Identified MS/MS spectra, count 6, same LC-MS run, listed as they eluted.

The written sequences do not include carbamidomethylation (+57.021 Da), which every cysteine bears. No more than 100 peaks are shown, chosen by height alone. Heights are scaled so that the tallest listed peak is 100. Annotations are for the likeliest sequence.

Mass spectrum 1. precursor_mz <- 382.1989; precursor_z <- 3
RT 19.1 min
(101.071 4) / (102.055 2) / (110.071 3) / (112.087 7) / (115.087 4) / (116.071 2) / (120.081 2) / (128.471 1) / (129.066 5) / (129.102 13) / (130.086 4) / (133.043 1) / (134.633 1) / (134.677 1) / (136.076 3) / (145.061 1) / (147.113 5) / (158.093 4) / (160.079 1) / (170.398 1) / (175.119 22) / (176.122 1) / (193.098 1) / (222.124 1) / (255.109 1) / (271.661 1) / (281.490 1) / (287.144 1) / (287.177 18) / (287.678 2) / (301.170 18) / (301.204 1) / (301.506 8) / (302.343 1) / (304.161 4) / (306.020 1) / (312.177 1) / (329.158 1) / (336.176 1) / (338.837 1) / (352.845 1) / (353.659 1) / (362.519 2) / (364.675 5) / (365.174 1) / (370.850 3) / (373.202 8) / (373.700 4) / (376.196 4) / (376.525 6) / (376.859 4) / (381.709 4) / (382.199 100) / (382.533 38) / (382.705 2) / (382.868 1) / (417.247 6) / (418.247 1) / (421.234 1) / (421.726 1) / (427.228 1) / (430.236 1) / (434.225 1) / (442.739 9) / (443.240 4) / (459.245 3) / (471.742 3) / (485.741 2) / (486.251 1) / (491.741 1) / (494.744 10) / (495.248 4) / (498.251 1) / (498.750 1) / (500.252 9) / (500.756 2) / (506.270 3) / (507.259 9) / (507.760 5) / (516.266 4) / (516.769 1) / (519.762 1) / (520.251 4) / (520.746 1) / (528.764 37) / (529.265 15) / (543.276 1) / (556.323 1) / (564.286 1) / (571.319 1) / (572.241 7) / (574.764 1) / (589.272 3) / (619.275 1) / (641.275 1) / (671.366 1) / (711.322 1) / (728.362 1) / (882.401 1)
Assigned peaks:
ion	m/z
y1 +R	175.119
y2 +E	304.161
y3 +L	417.247
y4^2 +R	287.177
y6^2 +GD	373.202
y7^3 +R	301.170
b2 +AG	129.066
b6	572.241
b7^2 +R	364.675
b9^2 +LE	485.741
y1-NH3	158.093
y4-NH3	556.323
y5-NH3^2	336.176
y6-NH3	728.362
y7-NH3^2	442.739
y8-NH3^2	500.252
y9-NH3^2	528.764
b7-NH3	711.322
a2	101.071
parent-H2O^3	376.196
parent-NH3^3	376.525
parent^3	382.199
internal GDR	329.158
imm. E	102.055
imm. R-NH3	112.087
y1 13C	176.122
y4^2 13C	287.678
y7^3 13C	301.506
b7^2 13C	365.174
parent-NH3^3 13C	376.859
parent^3 13C	382.533
parent^3 13C2	382.868
y3 13C	418.247
y7-NH3^2 13C	443.240
y8-NH3^2 13C	500.756
y9-NH3^2 13C	529.265
Peptide: AGDRGDRLER
Estimated confidence: 99%
Theoretical neutral mass: 1143.5745 Da

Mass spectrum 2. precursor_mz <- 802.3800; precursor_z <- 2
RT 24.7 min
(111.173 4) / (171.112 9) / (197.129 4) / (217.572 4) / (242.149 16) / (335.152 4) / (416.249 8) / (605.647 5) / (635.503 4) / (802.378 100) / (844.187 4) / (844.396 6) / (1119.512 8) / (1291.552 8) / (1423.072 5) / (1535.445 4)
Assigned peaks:
ion	m/z
y2 +CR	335.152
y7	844.396
y10 +STS	1119.512
y12 +GD	1291.552
b2 +VA	171.112
b3 +A	242.149
parent^2	802.378
Peptide: VAAAGDSTSSATLHCR
Estimated confidence: 90%
Theoretical neutral mass: 1602.7420 Da

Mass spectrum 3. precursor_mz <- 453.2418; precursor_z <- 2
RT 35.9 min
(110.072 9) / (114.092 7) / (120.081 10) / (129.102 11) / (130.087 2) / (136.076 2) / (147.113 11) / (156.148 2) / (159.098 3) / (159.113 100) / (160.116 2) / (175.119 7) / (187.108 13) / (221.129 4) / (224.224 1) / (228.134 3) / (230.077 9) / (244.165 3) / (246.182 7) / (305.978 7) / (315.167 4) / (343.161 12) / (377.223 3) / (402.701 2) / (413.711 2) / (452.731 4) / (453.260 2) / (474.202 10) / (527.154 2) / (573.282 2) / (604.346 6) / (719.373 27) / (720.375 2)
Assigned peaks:
ion	m/z
y1 +K	147.113
y2 +V	246.182
y3 +M	377.223
y6 +GGL	604.346
y7 +D	719.373
b2 +SV	187.108
y1-H2O	129.102
y1-NH3	130.087
a2	159.113
internal GGL	228.134
internal DGG	230.077
internal DGGL	343.161
a2 13C	160.116
y7 13C	720.375
Peptide: SVDGGLMVK
Estimated confidence: 99%
Theoretical neutral mass: 904.4688 Da

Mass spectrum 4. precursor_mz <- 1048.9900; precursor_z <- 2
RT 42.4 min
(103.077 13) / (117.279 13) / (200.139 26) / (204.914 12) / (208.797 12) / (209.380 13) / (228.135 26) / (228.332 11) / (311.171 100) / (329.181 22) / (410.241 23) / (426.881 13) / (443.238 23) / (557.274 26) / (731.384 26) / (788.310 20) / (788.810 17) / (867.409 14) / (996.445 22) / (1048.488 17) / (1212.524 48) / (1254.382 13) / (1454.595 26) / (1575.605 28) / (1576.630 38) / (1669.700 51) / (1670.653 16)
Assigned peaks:
ion	m/z
y4	443.238
y5 +N	557.274
y7 +FY	867.409
y8 +E	996.445
y10 +SE	1212.524
y14	1669.700
b2 +NL	228.135
b3 +T	329.181
b3-H2O	311.171
b4-H2O	410.241
a2	200.139
Peptide: NLTVSQNQSEEFYNGPNR
Estimated confidence: 90%
Theoretical neutral mass: 2095.9559 Da

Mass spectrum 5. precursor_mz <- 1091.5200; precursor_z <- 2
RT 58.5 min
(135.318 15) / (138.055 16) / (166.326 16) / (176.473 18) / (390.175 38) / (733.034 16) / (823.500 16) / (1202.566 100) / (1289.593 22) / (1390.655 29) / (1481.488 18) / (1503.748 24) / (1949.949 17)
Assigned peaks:
ion	m/z
y11	1202.566
y12 +S	1289.593
y13 +T	1390.655
y14 +I	1503.748
b3 +NFQ	390.175
Peptide: NFQMASITSPSLVVECGGER
Estimated confidence: 90%
Theoretical neutral mass: 2181.0194 Da

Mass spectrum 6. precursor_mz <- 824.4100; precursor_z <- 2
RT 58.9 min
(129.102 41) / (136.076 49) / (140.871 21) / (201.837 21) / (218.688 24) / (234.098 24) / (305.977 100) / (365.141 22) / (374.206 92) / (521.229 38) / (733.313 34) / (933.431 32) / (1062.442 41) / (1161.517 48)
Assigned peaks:
ion	m/z
y5	521.229
y7 +PD	733.313
y9 +LS	933.431
y11 +VE	1161.517
b3 +LPY	374.206
imm. Y	136.076
Peptide: LPYLVELSPDGSDSR
Estimated confidence: 90%
Theoretical neutral mass: 1646.8152 Da

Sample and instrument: organism=Homo sapiens. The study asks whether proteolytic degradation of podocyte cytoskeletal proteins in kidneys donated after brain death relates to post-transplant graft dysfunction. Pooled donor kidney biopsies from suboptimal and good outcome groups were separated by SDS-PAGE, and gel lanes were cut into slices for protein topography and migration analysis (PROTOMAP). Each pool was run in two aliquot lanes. The enzyme used for digestion was trypsin. Instrument = Q Exactive HF.